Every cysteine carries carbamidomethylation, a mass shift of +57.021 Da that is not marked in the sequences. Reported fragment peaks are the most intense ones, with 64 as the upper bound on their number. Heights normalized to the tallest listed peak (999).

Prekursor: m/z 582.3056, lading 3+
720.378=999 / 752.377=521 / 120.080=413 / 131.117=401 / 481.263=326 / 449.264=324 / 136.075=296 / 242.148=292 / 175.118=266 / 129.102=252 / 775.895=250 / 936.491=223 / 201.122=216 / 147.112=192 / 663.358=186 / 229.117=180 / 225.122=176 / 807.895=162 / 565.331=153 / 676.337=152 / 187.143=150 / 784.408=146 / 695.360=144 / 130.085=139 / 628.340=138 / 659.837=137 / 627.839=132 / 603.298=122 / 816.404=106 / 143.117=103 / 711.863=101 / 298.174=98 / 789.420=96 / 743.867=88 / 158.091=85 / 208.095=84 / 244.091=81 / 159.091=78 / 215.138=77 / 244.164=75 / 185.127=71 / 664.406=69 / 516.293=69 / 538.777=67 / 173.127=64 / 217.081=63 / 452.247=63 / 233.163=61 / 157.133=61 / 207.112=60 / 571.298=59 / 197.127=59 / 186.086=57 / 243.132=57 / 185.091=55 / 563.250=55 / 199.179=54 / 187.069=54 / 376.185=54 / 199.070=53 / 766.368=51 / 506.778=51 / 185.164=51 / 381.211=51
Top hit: LQNALEDLREIQM(ox)R (confidence 99%)
Explained intensity: 48%; Bonds covered: 8 of 13; Species: Sparus aurata; Observed mass: 1743.895 Da; Order not fixed by the main ion series: L8-M13
Annotation: y1 (175.118), y7++ (481.263), y8++ (538.777), y9++ (603.298), y10++ (659.837), y11++ (695.360), y12++ (752.377), y13++ (816.404), b2 (242.148), y1-NH3 (158.091), y5-CH4SO (628.340), y7-CH4SO++ (449.264), y8-CH4SO++ (506.778), y9-CH4SO++ (571.298), y10-CH4SO++ (627.839), y11-CH4SO++ (663.358), y12-CH4SO++ (720.378), y12-NH3++ (743.867), y13-CH4SO++ (784.408), y13-NH3++ (807.895), b2-NH3 (225.122), b7-H2O (766.368)

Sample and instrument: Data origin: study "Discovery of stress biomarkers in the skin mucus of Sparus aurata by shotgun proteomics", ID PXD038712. Sample: Sparus aurata. Digestion: trypsin. Spectra from Q Exactive.